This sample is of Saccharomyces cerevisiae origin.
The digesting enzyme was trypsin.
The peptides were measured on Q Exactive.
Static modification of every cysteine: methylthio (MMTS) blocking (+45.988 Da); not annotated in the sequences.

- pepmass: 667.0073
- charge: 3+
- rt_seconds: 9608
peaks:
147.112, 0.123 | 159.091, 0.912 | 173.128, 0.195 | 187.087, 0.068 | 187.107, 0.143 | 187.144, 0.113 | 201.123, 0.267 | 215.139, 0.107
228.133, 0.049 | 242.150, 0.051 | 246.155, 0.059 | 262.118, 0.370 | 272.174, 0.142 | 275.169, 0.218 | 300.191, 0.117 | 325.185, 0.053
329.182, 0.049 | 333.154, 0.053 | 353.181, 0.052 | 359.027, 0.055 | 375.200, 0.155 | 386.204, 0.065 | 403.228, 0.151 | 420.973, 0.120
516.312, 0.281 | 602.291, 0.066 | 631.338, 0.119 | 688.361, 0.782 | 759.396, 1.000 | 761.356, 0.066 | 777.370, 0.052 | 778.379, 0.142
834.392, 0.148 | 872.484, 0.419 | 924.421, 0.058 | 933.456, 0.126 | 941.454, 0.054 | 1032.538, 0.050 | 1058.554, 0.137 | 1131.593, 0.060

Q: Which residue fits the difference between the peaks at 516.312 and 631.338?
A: The gap amounts to 115.026; the matching residue is aspartate (D) at residue mass 115.027.

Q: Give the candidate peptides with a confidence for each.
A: FNLAFNAYWIAGDIQGAK
Reliability: 0.99
Lower-ranked matches: none close

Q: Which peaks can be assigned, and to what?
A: y1 at 147.112, y3 at 275.169, y4 at 403.228, y5 at 516.312, y6 at 631.338, y7 at 688.361, y8 at 759.396, y9 at 872.484, y10 at 1058.554, b2 at 262.118, b3 at 375.200, b7 at 778.379, b8 at 941.454, y2-NH3 at 201.123, y4-NH3 at 386.204, b7-NH3 at 761.356, b8-NH3 at 924.421, internal NL at 228.133, internal IQ at 242.150, internal AFN at 333.154, imm(W) at 159.091

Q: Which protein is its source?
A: Coatomer subunit beta' (SEC27, P41811), residues 739 to 756.

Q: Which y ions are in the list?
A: y1, y3, y4, y5, y6, y7, y8, y9 and y10.

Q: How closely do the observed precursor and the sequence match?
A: By calculation the m/z is 667.0073, which means an error of +0.1 ppm.

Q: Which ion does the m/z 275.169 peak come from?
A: m/z 275.169: y3, the last 3 residues (GAK), charge 1+.